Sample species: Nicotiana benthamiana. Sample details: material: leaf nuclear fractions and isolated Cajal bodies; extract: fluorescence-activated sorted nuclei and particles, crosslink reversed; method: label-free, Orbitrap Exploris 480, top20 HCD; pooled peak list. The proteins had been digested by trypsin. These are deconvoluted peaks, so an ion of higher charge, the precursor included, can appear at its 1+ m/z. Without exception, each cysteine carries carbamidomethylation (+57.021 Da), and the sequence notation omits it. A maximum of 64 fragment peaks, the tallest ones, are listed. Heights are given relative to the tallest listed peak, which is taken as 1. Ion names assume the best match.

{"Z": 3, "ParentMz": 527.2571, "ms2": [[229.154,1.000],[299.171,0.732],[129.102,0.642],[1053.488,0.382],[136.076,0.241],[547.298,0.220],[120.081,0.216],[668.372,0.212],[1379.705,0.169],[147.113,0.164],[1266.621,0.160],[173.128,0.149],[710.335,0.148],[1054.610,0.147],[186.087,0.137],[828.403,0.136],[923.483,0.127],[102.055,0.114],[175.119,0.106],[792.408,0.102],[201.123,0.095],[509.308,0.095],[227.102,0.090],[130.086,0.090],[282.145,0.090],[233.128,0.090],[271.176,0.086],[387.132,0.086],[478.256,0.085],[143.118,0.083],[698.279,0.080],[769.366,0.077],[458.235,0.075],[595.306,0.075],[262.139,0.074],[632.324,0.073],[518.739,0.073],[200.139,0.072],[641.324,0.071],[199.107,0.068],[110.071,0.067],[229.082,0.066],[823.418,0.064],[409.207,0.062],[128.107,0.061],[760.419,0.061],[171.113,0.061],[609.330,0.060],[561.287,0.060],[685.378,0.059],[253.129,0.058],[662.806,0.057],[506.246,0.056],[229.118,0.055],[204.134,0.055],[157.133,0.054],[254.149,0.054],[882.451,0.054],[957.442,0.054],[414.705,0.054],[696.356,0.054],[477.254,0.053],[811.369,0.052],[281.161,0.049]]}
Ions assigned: {"y1 +K": 147.113, "y2 +D": 262.139, "y5 +DLA": 561.287, "y11^2": 595.306, "y1-H2O": 129.102, "y1-NH3": 130.086, "b2-NH3": 227.102, "immonium E": 102.055}
Match: KDM(+15.99)TVEEAVDLADK
Confidence in the match: 90%
Also possible: none
Modifications: oxidation on M3
Molecular formula: C65H110N16O27S
Intensity explained: 16%
Backbone bonds with an ion: 4 of 13
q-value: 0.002
Residues the ladder does not order: K1-M3, T4-V9, D10-A12